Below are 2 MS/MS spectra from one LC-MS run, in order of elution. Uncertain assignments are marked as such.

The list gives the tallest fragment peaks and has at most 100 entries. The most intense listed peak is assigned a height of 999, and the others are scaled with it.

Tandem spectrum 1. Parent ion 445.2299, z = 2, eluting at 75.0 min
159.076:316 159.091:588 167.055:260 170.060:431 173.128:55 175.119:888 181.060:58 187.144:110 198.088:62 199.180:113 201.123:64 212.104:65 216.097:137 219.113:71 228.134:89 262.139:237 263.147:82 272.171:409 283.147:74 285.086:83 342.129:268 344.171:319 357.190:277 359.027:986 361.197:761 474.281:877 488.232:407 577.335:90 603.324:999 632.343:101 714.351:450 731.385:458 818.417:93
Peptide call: no peptide assigned

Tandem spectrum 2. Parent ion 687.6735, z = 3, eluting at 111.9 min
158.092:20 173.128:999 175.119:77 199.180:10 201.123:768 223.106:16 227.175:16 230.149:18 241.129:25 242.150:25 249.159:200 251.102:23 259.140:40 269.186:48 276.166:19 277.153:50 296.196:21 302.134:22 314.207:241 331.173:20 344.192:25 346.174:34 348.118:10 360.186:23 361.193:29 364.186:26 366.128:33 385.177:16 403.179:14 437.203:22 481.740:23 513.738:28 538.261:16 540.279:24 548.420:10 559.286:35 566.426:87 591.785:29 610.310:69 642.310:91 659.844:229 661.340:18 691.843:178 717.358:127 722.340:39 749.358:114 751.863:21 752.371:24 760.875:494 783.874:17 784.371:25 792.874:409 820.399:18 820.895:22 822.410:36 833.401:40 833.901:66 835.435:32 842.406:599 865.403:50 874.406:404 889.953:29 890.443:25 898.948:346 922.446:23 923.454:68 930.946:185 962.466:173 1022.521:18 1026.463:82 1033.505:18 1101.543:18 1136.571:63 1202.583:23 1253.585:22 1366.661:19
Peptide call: no confident match

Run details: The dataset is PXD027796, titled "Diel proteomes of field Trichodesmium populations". The sample: organism: Trichodesmium; material: colonies of mixed morphology; setting: open ocean surface, subtropical Atlantic; extract: SDS protein extract, tryptic digest. Digestion enzyme: trypsin. The data come from Q Exactive HF.